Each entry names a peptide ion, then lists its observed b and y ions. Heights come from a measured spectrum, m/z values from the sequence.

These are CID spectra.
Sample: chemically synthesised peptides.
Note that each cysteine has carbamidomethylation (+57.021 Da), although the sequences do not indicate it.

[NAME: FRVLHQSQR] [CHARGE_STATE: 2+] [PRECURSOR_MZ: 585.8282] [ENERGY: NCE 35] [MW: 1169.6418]
175.1190: 17 = y1
259.6377: 9 = y4++
303.1775: 26 = y2
304.1768: 46 = b2
327.1977: 9 = b5++
328.1672: 11 = y5++
384.7092: 20 = y6++
390.2096: 35 = y3
391.2270: 20 = b6++
403.2452: 15 = b3
434.2434: 31 = y7++
498.7723: 52 = b8++
512.2939: 57 = y8++
516.3293: 35 = b4
518.2681: 39 = y4
653.3882: 43 = b5
655.3270: 67 = y5
768.4111: 63 = y6
781.4468: 70 = b6
867.4796: 100 = y7
868.4788: 44 = b7
996.5374: 65 = b8
1023.5806: 13 = y8

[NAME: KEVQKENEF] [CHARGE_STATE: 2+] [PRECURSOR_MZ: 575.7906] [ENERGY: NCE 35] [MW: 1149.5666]
166.0863: 7 = y1
243.1396: 1 = b4++
258.1448: 19 = b2
295.1288: 4 = y2
333.6583: 1 = y5++
357.2133: 46 = b3
371.7083: 3 = b6++
397.6876: 1 = y6++
409.1718: 10 = y3
428.7298: 17 = b7++
447.2218: 1 = y7++
485.2718: 51 = b4
493.2511: 100 = b8++
511.7431: 3 = y8++
538.2144: 10 = y4
613.3668: 31 = b5
666.3093: 38 = y5
742.4094: 15 = b6
794.3679: 32 = y6
856.4523: 19 = b7
893.4363: 74 = y7
985.4949: 7 = b8
1022.4789: 85 = y8

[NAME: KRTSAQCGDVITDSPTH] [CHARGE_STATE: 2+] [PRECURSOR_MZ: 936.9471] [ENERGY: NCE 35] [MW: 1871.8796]
354.1772: 12 = y3
441.2092: 38 = y4
502.7325: 1 = b9++
544.3202: 2 = b5
556.2361: 5 = y5
601.2614: 1 = y11++
608.8088: 2 = b11++
657.2839: 20 = y6
659.3326: 1 = b12++
672.3787: 6 = b6
716.8461: 7 = b13++
760.3621: 5 = b14++
770.3679: 13 = y7
808.8885: 4 = b15++
832.4094: 2 = b7
859.4124: 20 = b16++
869.4363: 36 = y8
872.8996: 17 = y16++
889.4308: 3 = b8
984.4633: 2 = y9
1004.4578: 54 = b9
1041.4847: 4 = y10
1103.5262: 14 = b10
1201.5154: 4 = y11
1216.6102: 35 = b11
1317.6580: 4 = b12
1432.6849: 100 = b13
1487.6431: 1 = y14
1519.7169: 19 = b14
1588.6908: 3 = y15
1717.8174: 5 = b16

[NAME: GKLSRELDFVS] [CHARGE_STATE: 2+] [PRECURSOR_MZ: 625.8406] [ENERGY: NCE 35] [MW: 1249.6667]
450.2509: 3 = b8++
467.2137: 1 = y4
523.7851: 19 = b9++
542.3409: 2 = b5
573.3193: 100 = b10++
580.2977: 1 = y5
597.3299: 5 = y10++
671.3835: 1 = b6
784.4676: 5 = b7
899.4945: 8 = b8
952.4734: 2 = y8
1046.5629: 5 = b9
1065.5575: 3 = y9

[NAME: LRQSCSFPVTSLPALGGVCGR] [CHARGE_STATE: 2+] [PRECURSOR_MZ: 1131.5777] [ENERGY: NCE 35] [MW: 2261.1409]
392.1711: 2 = y3
485.2831: 4 = b4
491.2395: 7 = y4
548.2609: 7 = y5
605.2824: 20 = y6
632.3112: 2 = b11++
645.3137: 4 = b5
688.8532: 7 = b12++
718.3665: 7 = y7
732.3458: 9 = b6
737.3796: 4 = b13++
772.8981: 4 = b14++
789.4036: 9 = y8
809.4245: 4 = y16++
829.4402: 4 = b15++
879.4141: 22 = b7
886.4564: 72 = y9
889.4398: 4 = y17++
932.9559: 4 = y18++
935.9958: 9 = b18++
976.4669: 9 = b8
996.9851: 13 = y19++
999.5404: 13 = y10
1016.0112: 9 = b19++
1044.5219: 7 = b20++
1075.0356: 13 = y20++
1075.5353: 57 = b9
1086.5724: 100 = y11
1176.5830: 9 = b10
1187.6201: 22 = y12
1263.6150: 11 = b11
1286.6885: 4 = y13
1376.6991: 39 = b12
1383.7413: 70 = y14
1473.7518: 4 = b13
1530.8097: 17 = y15
1544.7889: 9 = b14
1617.8418: 7 = y16
1657.8730: 9 = b15
1714.8945: 11 = b16
1777.8724: 7 = y17
1864.9044: 4 = y18
1992.9630: 11 = y19

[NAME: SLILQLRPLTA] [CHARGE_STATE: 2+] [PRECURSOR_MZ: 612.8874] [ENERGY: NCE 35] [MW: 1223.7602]
191.1026: 3 = y2
201.1234: 2 = b2
314.2074: 9 = b3
399.7452: 9 = y7++
401.2395: 47 = y4
412.7713: 2 = b7++
427.2915: 17 = b4
461.2976: 3 = b8++
512.8293: 18 = y9++
517.8397: 11 = b9++
555.3501: 37 = b5
557.3406: 37 = y5
568.3635: 94 = b10++
569.3713: 21 = y10++
668.4341: 16 = b6
670.4246: 32 = y6
798.4832: 33 = y7
824.5353: 100 = b7
911.5673: 15 = y8
921.5880: 2 = b8
1024.6514: 5 = y9
1034.6721: 11 = b9

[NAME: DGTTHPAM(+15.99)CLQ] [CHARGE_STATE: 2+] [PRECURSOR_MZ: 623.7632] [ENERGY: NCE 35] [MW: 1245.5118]
260.1605: 6 = y2
274.1034: 4 = b3
414.1713: 1 = b8++
420.1911: 12 = y3
487.2151: 3 = y8++
494.1866: 22 = b9++
512.2100: 19 = b5
537.7390: 7 = y9++
550.7286: 40 = b10++
566.2497: 7 = y10++
567.2265: 19 = y4
680.2998: 10 = b7
735.3164: 24 = y6
827.3352: 27 = b8
872.3753: 6 = y7
973.4230: 4 = y8
987.3659: 21 = b9
1100.4500: 100 = b10

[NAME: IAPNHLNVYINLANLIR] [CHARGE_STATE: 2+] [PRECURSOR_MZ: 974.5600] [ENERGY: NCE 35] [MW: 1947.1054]
515.3300: 4 = y4
533.2831: 3 = b5
586.3671: 5 = y5
646.3671: 7 = b6
699.4512: 3 = y6
760.4100: 3 = b7
776.9515: 13 = y13++
813.4941: 12 = y7
830.9621: 5 = b15++
859.4785: 9 = b8
882.4994: 100 = y15++
918.0179: 11 = y16++
926.5782: 9 = y8
1022.5418: 3 = b9
1089.6415: 29 = y9
1135.6259: 5 = b10
1188.7100: 10 = y10
1249.6688: 3 = b11
1302.7528: 32 = y11
1362.7528: 2 = b12
1415.8369: 12 = y12
1433.7899: 3 = b13
1552.8959: 3 = y13
1774.0010: 2 = b16

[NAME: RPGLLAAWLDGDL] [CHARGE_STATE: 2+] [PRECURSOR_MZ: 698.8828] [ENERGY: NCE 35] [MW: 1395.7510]
247.1288: 1 = y2
254.1611: 3 = b2
304.1503: 2 = y3
419.1772: 7 = y4
424.2667: 5 = b4
433.2558: 3 = b8++
489.7978: 5 = b9++
532.2613: 17 = y5
537.3508: 9 = b5
547.3113: 10 = b10++
575.8220: 9 = b11++
608.3879: 17 = b6
633.3355: 100 = b12++
679.4250: 30 = b7
718.3406: 14 = y6
789.3777: 7 = y7
860.4149: 6 = y8
865.5043: 37 = b8
973.4989: 4 = y9
978.5883: 28 = b9
1093.6152: 12 = b10
1143.6045: 3 = y11
1150.6367: 6 = b11
1265.6637: 4 = b12

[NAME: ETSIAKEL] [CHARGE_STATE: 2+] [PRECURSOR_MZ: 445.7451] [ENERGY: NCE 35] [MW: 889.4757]
132.1019: 7 = y1
231.0975: 8 = b2
261.1445: 8 = y2
318.1296: 1 = b3
330.7000: 6 = y6++
380.1978: 5 = b7++
381.2238: 4 = y7++
389.2395: 65 = y3
431.2137: 4 = b4
460.2766: 100 = y4
502.2508: 2 = b5
573.3607: 9 = y5
630.3457: 3 = b6
660.3926: 24 = y6
759.3883: 9 = b7

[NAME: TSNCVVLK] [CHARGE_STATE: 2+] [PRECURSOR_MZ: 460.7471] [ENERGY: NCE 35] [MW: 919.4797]
147.1128: 8 = y1
189.0870: 23 = b2
260.1969: 18 = y2
359.2653: 13 = y3
366.7073: 13 = y6++
410.2233: 12 = y7++
562.2290: 3 = b5
618.3643: 21 = y5
661.2974: 7 = b6
732.4073: 100 = y6
774.3815: 11 = b7
819.4393: 11 = y7

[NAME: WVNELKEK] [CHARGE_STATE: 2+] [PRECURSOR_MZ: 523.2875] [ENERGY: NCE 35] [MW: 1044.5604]
259.1708: 5 = y4++
276.1554: 3 = y2
286.1550: 15 = b2
380.7136: 2 = y6++
400.1979: 3 = b3
404.2504: 4 = y3
430.2478: 4 = y7++
517.3344: 10 = y4
642.3246: 5 = b5
646.3770: 7 = y5
760.4199: 100 = y6
770.4196: 2 = b6
859.4883: 10 = y7
899.4622: 9 = b7

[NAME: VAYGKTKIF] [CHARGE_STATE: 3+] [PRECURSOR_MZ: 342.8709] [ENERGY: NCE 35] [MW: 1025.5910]
166.0863: 4 = y1
171.1128: 7 = b2
334.1761: 4 = b3
428.7500: 68 = y7++
431.2633: 3 = b8++
464.2686: 100 = y8++
508.3130: 1 = y4